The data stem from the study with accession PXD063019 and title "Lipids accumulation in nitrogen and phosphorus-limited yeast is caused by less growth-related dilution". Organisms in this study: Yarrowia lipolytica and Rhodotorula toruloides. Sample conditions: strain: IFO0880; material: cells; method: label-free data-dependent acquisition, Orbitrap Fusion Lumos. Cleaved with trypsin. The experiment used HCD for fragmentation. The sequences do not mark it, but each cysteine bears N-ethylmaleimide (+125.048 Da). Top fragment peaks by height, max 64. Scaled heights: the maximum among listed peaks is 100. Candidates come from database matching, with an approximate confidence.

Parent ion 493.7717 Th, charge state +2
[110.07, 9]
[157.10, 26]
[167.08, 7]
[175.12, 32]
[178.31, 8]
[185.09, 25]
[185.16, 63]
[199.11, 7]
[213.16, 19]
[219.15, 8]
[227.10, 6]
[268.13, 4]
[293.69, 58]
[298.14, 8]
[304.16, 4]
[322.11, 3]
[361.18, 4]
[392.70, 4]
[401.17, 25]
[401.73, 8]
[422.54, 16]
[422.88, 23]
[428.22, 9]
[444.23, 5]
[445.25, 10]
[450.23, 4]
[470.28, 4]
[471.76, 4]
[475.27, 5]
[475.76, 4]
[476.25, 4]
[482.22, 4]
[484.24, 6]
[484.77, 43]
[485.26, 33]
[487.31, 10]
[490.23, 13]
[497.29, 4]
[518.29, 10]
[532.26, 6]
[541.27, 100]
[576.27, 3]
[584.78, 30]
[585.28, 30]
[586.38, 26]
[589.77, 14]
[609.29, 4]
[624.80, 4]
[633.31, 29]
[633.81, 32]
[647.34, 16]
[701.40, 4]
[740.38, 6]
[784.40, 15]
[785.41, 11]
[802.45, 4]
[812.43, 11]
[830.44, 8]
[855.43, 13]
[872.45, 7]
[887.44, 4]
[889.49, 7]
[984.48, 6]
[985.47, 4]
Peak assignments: 175.12 y1; 487.31 y4; 586.38 y5; 293.69 y5²⁺; 701.40 y6; 802.45 y7; 401.73 y7²⁺; 889.49 y8; 445.25 y8²⁺; 185.09 b2; 401.17 b4; 812.43 b8; 470.28 y4-NH3; 872.45 y8-NH3; 167.08 b2-H2O; 268.13 b3-H2O; 482.22 b5-H2O; 157.10 a2; 484.77 prec-H2O²⁺; 485.26 prec-NH3²⁺
Assignment: PSTDVGVRR
Chance of being right: 0.99
Lower-ranked matches: none
Mass error: -1.7 ppm
Explained intensity: 37%
Precursor neutral mass: 985.529 Da